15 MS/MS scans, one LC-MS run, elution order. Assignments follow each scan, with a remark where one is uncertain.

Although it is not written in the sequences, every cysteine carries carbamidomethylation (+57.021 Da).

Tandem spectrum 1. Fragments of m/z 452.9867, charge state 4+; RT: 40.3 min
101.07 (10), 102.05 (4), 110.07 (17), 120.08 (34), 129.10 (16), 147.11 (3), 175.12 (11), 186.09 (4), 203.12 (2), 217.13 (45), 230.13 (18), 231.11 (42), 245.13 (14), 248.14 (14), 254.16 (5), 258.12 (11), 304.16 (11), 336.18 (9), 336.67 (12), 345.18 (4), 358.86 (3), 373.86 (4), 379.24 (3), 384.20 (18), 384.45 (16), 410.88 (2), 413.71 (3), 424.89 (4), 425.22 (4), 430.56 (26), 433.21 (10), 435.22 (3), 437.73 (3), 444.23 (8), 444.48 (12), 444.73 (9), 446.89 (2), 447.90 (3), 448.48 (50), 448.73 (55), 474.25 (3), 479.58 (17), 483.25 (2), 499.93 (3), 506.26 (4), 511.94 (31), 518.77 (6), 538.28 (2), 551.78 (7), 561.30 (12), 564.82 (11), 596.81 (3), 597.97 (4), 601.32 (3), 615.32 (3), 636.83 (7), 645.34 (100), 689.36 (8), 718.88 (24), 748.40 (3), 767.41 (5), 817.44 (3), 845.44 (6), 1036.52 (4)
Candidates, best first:
#1 QFPFPRP(ox)PHQKEER (confidence 35%)
#2 QFPFPRPP(ox)HQKEER (confidence 35%)
Same sequence; the site is what is uncertain.
Neutral mass: 1807.918 Da
Peaks accounted for, assuming the first: 101.07: a1, 102.05: immonium E, 110.07: immonium H, 120.08: immonium F, 175.12: y1, 217.13: FP-CO internal, 245.13: FP internal, 248.14: a2, 254.16: PR internal, 258.12: b2-H2O, 304.16: y2, 336.18: y5-H2O(2+), 336.67: y5-NH3(2+), 345.18: y5(2+), 384.20: y12(4+), 384.45: y12(4+) iso1, 413.71: y6(2+), 430.56: y10(3+), 433.21: y3, 435.22: b7-NH3(2+), 448.48: precursor-H2O(4+), 448.73: precursor-NH3(4+), 479.58: y11(3+), 483.25: b8-H2O(2+), 511.94: y12(3+), 518.77: y8(2+), 551.78: b9-H2O(2+), 561.30: y4, 596.81: y9(2+), 601.32: PRP(ox)PH internal, 636.83: y10-NH3(2+), 645.34: y10(2+), 689.36: y5, 718.88: y11(2+), 767.41: y12(2+), 1036.52: y8

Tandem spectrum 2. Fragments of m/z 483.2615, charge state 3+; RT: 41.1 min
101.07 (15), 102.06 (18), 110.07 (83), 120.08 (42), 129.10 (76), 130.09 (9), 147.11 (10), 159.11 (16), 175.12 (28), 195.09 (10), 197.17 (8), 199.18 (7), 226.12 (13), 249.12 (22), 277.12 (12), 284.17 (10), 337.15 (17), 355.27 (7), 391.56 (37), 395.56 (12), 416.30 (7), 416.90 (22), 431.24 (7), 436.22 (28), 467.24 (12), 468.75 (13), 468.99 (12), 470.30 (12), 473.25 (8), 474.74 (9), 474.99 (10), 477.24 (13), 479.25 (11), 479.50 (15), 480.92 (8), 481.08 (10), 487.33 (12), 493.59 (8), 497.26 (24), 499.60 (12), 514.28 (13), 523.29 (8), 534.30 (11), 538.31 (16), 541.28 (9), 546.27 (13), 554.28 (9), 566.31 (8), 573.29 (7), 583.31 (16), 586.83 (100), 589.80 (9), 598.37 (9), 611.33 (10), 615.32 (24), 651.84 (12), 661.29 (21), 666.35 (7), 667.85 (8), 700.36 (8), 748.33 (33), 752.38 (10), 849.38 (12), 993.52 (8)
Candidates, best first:
#1 LGVANPEETHPKR (confidence 70%)
Neutral mass: 1446.763 Da
Peaks accounted for: 102.06: immonium E, 110.07: immonium H, 175.12: y1, 497.26: y8(2+), 534.30: b6-H2O, 554.28: y9(2+), 573.29: b11(2+), 589.80: y10(2+), 667.85: y12(2+), 993.52: y8

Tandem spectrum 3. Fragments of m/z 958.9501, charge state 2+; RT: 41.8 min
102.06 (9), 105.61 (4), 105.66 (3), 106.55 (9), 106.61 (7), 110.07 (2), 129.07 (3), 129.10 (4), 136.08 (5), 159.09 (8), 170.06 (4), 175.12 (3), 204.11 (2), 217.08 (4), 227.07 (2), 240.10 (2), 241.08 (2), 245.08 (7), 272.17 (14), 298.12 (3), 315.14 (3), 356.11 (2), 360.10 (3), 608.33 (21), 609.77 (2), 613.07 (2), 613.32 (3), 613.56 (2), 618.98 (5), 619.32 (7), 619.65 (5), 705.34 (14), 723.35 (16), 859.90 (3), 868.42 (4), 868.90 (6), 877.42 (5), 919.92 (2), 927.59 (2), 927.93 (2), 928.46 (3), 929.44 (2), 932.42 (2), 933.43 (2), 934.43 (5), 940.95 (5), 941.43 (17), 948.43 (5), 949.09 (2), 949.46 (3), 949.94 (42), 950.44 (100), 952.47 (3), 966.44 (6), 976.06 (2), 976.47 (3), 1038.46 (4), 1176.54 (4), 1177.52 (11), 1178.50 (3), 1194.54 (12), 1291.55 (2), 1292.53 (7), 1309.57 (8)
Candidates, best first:
#1 QTLGLGEHDQDN(deam)RRNY (confidence 85%)
Neutral mass: 1915.886 Da
Peaks accounted for: 102.06: immonium E, 110.07: immonium H, 136.08: immonium Y, 608.33: y4, 609.77: y9(2+), 723.35: y5, 859.90: b15-NH3(2+), 868.42: b15(2+), 934.43: b9-NH3, 948.43: y7-H2O, 949.94: precursor-H2O(2+), 950.44: precursor-NH3(2+), 966.44: y7, 1176.54: b11-H2O, 1177.52: b11-NH3, 1194.54: b11, 1291.55: b12-H2O, 1292.53: b12-NH3, 1309.57: b12

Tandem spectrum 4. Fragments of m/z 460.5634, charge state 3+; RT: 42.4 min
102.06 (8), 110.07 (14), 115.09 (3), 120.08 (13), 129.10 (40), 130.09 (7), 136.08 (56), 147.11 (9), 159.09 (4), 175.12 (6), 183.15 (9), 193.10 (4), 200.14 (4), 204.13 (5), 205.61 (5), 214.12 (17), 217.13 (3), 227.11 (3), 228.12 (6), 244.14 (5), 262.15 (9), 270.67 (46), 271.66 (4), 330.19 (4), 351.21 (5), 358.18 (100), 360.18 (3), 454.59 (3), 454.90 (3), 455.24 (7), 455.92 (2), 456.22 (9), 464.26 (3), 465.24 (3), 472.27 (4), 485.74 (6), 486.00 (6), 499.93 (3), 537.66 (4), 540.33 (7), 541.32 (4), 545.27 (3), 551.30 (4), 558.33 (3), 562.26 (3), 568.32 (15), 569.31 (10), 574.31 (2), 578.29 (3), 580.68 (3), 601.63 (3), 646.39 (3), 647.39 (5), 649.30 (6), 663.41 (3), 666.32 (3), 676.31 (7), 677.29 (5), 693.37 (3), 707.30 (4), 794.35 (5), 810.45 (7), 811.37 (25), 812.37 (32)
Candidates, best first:
#1 SRNPIYSN(-nh3)NFGK (confidence 60%)
#2 SRNPIYSNN(-nh3)FGK (confidence 10%)
Same sequence; the site is what is uncertain.
Neutral mass: 1378.668 Da
Peaks accounted for, assuming the first: 120.08: immonium F, 129.10: y1-H2O, 130.09: y1-NH3, 136.08: immonium Y, 147.11: y1, 204.13: y2, 227.11: b2-NH3, 228.12: b4(2+), 244.14: b2, 330.19: a3, 351.21: y3, 358.18: b3, 455.24: b4, 465.24: y4, 540.33: a5, 551.30: b5-NH3, 562.26: y5, 568.32: b5, 649.30: y6, 794.35: y7-H2O, 812.37: y7

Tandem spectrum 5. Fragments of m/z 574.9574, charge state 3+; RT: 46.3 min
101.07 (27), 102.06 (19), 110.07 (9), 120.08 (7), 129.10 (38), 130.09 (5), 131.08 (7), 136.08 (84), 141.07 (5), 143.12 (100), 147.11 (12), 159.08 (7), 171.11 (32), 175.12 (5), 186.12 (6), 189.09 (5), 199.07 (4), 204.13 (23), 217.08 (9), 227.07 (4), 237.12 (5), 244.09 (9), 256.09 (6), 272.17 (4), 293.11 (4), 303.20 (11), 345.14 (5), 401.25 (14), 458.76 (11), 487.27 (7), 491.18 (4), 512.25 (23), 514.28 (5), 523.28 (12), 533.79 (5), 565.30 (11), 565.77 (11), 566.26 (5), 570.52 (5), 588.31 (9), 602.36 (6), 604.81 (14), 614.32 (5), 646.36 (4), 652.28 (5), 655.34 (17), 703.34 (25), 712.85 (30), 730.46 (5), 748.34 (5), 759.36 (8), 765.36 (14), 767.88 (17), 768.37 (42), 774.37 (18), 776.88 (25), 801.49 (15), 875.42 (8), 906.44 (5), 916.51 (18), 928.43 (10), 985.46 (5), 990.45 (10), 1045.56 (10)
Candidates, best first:
#1 AVQDTYEN(deam)AKEAVVGK (confidence 99%)
Neutral mass: 1721.850 Da
Peaks accounted for: 101.07: immonium Q, 102.06: immonium E, 129.10: y1-H2O, 130.09: y1-NH3, 136.08: immonium Y, 143.12: a2, 147.11: y1, 171.11: b2, 186.12: y2-H2O, 189.09: DT-CO internal, 199.07: DT-H2O internal, 204.13: y2, 217.08: DT internal, 244.09: QD internal, 293.11: YE internal, 303.20: y3, 345.14: QDT internal, 401.25: y8(2+), 458.76: y9(2+), 514.28: y10-H2O(2+), 523.28: y10(2+), 602.36: y6, 604.81: y11(2+), 655.34: y12(2+), 712.85: y13(2+), 767.88: y14-H2O(2+), 768.37: y14-NH3(2+), 776.88: y14(2+), 801.49: y8, 916.51: y9, 1045.56: y10

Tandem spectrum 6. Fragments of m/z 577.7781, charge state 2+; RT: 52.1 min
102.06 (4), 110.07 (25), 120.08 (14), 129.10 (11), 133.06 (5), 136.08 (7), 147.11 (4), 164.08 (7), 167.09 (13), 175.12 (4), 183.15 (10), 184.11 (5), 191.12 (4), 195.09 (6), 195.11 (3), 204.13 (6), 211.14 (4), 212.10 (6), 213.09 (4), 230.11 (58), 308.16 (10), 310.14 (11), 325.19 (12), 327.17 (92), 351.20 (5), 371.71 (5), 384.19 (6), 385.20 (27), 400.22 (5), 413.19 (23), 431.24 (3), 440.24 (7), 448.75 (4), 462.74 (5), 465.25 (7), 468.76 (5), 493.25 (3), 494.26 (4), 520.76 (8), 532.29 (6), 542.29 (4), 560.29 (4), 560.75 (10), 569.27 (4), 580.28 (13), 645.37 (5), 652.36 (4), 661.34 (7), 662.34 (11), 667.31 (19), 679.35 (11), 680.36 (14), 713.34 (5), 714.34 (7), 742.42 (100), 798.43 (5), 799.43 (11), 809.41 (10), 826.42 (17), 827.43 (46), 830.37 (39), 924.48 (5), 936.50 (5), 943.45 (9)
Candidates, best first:
#1 NPIYSN(deam)NFGK (confidence 90%)
#2 NPIYSNN(deam)FGK (confidence 10%)
Same sequence; the site is what is uncertain.
Neutral mass: 1153.542 Da
Peaks accounted for, assuming the first: 120.08: immonium F, 129.10: y1-H2O, 136.08: immonium Y, 147.11: y1, 184.11: a2, 204.13: y2, 212.10: b2, 308.16: b3-NH3, 325.19: b3, 351.20: y3, 465.25: y4, 520.76: y9(2+), 569.27: precursor-NH3(2+), 580.28: y5, 667.31: y6, 830.37: y7, 943.45: y8

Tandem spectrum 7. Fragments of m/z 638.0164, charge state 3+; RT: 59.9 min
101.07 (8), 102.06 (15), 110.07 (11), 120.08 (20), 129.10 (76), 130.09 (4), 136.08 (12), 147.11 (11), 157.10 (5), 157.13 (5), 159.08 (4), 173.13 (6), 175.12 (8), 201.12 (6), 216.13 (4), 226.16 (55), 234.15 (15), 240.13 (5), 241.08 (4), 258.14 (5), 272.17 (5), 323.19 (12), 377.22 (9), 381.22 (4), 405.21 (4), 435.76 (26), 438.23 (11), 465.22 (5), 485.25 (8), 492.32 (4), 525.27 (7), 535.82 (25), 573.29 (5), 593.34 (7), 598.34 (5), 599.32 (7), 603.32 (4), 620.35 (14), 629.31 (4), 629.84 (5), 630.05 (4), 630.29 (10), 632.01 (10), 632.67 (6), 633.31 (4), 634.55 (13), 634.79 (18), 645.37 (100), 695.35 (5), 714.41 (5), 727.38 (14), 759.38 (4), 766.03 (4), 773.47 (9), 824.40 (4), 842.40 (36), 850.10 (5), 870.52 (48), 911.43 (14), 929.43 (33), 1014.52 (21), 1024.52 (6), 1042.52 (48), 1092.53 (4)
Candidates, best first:
#1 VRNDLEN(deam)SLPKPYLPR (confidence 99%)
Neutral mass: 1911.027 Da
Peaks accounted for: 102.06: immonium E, 120.08: b2-NH3(2+), 136.08: immonium Y, 173.13: SL-CO internal, 175.12: y1, 201.12: SL internal, 226.16: PK internal, 272.17: y2, 323.19: y5(2+), 435.76: y7(2+), 465.22: b8(2+), 485.25: b4, 535.82: y9(2+), 593.34: y10(2+), 598.34: b5, 632.01: precursor-H2O(3+), 645.37: y5, 727.38: b6, 773.47: y6, 824.40: b7-H2O, 842.40: b7, 870.52: y7, 911.43: b8-H2O, 929.43: b8, 1014.52: a9, 1024.52: b9-H2O, 1042.52: b9

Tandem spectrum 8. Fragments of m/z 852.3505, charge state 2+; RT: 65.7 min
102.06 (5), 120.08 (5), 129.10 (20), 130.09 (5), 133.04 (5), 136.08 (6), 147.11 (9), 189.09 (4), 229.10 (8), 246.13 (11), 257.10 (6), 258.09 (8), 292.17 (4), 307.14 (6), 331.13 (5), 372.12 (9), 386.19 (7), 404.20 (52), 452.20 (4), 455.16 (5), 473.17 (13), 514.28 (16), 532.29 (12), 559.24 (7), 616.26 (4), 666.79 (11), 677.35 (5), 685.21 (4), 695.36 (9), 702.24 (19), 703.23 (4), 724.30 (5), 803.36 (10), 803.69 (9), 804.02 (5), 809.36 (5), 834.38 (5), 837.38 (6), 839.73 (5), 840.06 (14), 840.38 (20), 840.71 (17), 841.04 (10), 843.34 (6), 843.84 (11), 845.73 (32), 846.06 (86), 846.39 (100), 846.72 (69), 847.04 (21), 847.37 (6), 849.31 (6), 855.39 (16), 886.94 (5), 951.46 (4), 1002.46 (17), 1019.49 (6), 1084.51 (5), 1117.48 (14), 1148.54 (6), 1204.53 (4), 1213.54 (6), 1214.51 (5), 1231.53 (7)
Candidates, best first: none found
Neutral mass: 1702.686 Da

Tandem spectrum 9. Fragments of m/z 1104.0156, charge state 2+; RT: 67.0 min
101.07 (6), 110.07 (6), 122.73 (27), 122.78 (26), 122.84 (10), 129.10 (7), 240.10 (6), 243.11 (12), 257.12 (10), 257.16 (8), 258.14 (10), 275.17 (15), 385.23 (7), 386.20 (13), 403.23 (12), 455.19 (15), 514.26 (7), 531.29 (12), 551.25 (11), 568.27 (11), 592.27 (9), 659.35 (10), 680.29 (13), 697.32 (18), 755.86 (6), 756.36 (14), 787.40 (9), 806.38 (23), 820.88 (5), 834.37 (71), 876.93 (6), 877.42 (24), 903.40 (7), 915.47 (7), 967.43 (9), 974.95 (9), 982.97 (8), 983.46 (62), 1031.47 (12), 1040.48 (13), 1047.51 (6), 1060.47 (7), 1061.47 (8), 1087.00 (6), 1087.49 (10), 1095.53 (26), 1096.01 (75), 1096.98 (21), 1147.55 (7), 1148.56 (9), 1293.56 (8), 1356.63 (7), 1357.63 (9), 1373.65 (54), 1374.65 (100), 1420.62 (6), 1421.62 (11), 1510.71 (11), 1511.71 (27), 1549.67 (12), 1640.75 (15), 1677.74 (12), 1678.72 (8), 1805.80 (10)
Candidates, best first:
#1 AGNPDIEHPETMQQQQQQK (confidence 99%)
Neutral mass: 2206.017 Da
Peaks accounted for: 101.07: a2, 110.07: immonium H, 129.10: y1-H2O, 243.11: b3, 257.16: y2-H2O, 258.14: y2-NH3, 275.17: y2, 386.20: y3-NH3, 403.23: y3, 455.19: b5, 514.26: y4-NH3, 531.29: y4, 551.25: b6-NH3, 568.27: b6, 592.27: PDIEH internal, 659.35: y5, 680.29: b7-NH3, 697.32: b7, 755.86: y12(2+), 787.40: y6, 806.38: a8, 834.37: b8, 876.93: y14(2+), 915.47: y7, 982.97: y16(2+), 1031.47: y17-NH3(2+), 1060.47: b10, 1061.47: b10 iso1, 1147.55: y9, 1148.56: y9 iso1, 1356.63: y11-NH3, 1357.63: y11-NH3 iso1, 1373.65: y11, 1420.62: b13, 1510.71: y12

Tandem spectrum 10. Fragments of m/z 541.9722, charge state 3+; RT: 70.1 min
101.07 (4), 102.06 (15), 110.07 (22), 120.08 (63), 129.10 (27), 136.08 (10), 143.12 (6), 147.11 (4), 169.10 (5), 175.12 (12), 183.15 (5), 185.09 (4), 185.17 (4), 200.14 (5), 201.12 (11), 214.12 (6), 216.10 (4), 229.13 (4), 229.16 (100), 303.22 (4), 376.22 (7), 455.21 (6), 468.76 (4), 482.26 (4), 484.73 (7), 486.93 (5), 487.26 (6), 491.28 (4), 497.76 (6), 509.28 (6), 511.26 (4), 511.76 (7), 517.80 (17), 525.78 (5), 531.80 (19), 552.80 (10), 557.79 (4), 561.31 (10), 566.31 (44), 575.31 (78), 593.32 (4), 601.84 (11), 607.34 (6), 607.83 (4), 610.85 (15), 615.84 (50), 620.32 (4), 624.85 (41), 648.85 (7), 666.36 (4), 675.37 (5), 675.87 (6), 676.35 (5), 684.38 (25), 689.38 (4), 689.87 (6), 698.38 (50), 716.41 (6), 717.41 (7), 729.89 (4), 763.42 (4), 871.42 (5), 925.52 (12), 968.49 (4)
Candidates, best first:
#1 VNSIRINQHSVFPL (confidence 80%)
Neutral mass: 1622.895 Da
Peaks accounted for: 101.07: immonium Q, 110.07: immonium H, 120.08: immonium F, 201.12: SI internal, 214.12: b2, 229.16: y2, 376.22: y3, 531.80: b9(2+), 566.31: b10-H2O(2+), 575.31: b10(2+), 615.84: b11-H2O(2+), 624.85: b11(2+), 689.87: b12-NH3(2+), 698.38: b12(2+), 925.52: b8

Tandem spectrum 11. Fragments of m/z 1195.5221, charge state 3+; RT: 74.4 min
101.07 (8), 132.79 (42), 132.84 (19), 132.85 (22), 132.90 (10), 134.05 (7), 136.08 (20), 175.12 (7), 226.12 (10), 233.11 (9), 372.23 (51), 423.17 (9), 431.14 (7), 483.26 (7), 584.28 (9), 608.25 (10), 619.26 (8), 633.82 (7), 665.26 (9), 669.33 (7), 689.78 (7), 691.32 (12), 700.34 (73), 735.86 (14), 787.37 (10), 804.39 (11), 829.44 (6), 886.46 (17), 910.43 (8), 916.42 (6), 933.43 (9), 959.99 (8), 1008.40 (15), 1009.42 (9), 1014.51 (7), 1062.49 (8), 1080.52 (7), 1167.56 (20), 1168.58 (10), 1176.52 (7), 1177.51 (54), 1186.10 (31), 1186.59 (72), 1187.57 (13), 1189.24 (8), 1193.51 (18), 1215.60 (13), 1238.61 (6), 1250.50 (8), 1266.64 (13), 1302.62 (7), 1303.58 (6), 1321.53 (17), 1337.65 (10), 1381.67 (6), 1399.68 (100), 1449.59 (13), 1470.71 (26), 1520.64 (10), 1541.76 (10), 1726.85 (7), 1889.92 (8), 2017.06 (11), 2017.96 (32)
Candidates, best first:
#1 MYQGGAGPDMGGAGAGAAEDDYAAPSGGSGAGPKIEEVD at M+1 (confidence 99%)
Neutral mass: 3583.544 Da (M+1 peak)
Peaks accounted for: 101.07: immonium Q, 134.05: y1, 136.08: immonium Y, 226.12: AGP internal, 233.11: y2, 423.17: b3, 431.14: AEDD internal, 608.25: b6, 700.34: y15(2+), 735.86: y16(2+), 829.44: y7, 886.46: y8, 910.43: y19(2+), 1008.40: b10, 1014.51: y10, 1215.60: y13, 1250.50: b14, 1302.62: y14, 1321.53: b15, 1381.67: y15-H2O, 1399.68: y15, 1449.59: b17, 1470.71: y16, 1520.64: b18, 1541.76: y17

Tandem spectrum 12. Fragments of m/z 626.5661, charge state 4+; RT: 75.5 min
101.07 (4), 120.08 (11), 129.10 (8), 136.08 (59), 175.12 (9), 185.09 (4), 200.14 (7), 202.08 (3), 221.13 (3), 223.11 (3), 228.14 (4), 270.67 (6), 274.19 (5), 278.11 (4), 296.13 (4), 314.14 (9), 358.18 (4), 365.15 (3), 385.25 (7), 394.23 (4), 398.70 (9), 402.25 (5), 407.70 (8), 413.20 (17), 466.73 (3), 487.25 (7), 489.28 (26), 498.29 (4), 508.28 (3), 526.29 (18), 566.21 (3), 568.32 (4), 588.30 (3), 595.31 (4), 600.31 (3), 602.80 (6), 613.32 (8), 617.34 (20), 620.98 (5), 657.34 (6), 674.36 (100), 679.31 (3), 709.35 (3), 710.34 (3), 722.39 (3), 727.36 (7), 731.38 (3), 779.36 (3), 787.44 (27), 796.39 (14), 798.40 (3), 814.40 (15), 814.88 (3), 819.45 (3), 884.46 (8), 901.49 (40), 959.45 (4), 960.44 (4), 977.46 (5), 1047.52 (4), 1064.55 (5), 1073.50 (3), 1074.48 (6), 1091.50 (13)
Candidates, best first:
#1 LLSSPKFTFCYDALHGVGGAYAK at M+1 (confidence 30%)
Neutral mass: 2502.235 Da (M+1 peak)
Peaks accounted for: 120.08: immonium F, 129.10: y1-H2O, 136.08: immonium Y, 200.14: y2-H2O, 498.29: b5, 722.39: y8, 814.88: y15(2+)

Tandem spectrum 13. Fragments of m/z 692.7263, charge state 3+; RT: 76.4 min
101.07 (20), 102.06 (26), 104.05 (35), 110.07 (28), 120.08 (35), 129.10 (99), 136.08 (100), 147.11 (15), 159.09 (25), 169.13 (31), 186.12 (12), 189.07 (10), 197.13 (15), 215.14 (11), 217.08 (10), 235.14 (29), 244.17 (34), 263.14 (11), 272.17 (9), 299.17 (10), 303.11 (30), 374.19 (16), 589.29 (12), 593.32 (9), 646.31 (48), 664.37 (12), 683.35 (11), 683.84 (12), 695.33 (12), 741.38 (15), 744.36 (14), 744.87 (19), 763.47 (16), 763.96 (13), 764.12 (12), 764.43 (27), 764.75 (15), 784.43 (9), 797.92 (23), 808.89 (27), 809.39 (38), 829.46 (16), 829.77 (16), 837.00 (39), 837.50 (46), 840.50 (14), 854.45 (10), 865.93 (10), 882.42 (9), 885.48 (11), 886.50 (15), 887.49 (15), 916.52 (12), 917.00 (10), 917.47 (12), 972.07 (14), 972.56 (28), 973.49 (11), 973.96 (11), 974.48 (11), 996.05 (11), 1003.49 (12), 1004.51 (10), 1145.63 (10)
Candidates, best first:
#1 MGNVFTIGKGTKPWISLPK at M+2 (confidence 90%)
Neutral mass: 2075.157 Da (M+2 peak)
Peaks accounted for: 104.05: immonium M, 120.08: immonium F, 129.10: y1-H2O, 147.11: y1, 159.09: immonium W, 189.07: b2, 244.17: y2, 303.11: b3, 837.00: y15(2+), 837.50: y15(2+) iso1, 840.50: y7, 972.07: y18(2+), 972.56: y18(2+) iso1

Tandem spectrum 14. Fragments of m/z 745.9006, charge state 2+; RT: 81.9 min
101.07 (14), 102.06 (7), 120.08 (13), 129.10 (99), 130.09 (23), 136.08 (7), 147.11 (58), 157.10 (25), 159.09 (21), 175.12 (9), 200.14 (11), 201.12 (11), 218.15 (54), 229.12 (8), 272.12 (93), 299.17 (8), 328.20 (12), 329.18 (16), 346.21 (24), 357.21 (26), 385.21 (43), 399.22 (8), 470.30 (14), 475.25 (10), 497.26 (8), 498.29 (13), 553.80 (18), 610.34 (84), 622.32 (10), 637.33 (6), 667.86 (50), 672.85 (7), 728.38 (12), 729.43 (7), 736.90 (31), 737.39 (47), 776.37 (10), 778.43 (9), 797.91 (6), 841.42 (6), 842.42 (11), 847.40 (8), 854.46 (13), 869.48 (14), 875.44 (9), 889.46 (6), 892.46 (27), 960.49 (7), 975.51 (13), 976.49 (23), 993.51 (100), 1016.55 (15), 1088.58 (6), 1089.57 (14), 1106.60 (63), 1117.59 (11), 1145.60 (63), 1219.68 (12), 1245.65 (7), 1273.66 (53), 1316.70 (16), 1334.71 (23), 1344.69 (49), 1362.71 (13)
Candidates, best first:
#1 GVDLLTNRFEQAK (confidence 99%)
Neutral mass: 1489.787 Da
Peaks accounted for: 101.07: immonium Q, 102.06: immonium E, 120.08: immonium F, 129.10: a2, 130.09: y1-NH3, 147.11: y1, 157.10: b2, 200.14: y2-H2O, 201.12: y2-NH3, 218.15: y2, 229.12: DL internal, 272.12: b3, 328.20: y3-H2O, 329.18: y3-NH3, 346.21: y3, 357.21: a4, 385.21: b4, 470.30: a5, 475.25: y4, 497.26: y8(2+), 498.29: b5, 553.80: y9(2+), 610.34: y10(2+), 622.32: y5, 637.33: b11(2+), 667.86: y11(2+), 672.85: b12(2+), 736.90: precursor-H2O(2+), 737.39: precursor-NH3(2+), 778.43: y6, 869.48: b8, 875.44: y7-NH3, 892.46: y7, 975.51: y8-H2O, 976.49: y8-NH3, 993.51: y8, 1016.55: b9, 1088.58: y9-H2O, 1089.57: y9-NH3, 1106.60: y9, 1145.60: b10, 1219.68: y10, 1245.65: a11, 1273.66: b11, 1316.70: y11-H2O, 1334.71: y11, 1344.69: b12

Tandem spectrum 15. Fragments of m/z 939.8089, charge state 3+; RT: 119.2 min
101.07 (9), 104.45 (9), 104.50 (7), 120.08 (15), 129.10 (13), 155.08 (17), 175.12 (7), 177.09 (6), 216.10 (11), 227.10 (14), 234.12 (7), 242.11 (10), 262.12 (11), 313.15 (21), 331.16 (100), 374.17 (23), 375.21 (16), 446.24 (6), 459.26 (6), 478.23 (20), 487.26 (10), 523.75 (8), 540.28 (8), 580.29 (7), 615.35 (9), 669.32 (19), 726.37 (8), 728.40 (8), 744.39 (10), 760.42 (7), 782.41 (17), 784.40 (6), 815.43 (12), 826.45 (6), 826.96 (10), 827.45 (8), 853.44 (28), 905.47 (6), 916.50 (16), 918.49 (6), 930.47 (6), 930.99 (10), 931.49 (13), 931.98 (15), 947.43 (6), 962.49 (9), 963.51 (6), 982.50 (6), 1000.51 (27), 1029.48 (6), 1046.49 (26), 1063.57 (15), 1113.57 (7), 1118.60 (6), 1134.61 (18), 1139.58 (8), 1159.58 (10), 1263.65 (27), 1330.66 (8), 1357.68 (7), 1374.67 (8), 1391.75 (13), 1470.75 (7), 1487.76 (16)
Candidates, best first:
#1 NFLAGSQDNVISQIPSQVQELAFPGSA (confidence 90%)
Neutral mass: 2816.405 Da
Peaks accounted for: 101.07: immonium Q, 120.08: immonium F, 177.09: y2, 216.10: y3-H2O, 234.12: a2, 242.11: PGS internal, 262.12: b2, 313.15: y4-H2O, 331.16: y4, 375.21: b3, 446.24: b4, 478.23: y5, 540.28: PSQVQ internal, 669.32: PSQVQE internal, 947.43: b9, 1000.51: y10-H2O, 1029.48: b10-NH3, 1046.49: b10, 1159.58: b11, 1330.66: y13, 1374.67: b13, 1470.75: b14-NH3, 1487.76: b14

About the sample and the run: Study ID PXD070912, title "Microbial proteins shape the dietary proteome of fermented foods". Experimental condition: material: tempeh; extract: SDS lysate, S-Trap tryptic peptides. The proteins had been digested by trypsin. Instrument: Orbitrap Exploris 480; fragmentation: HCD.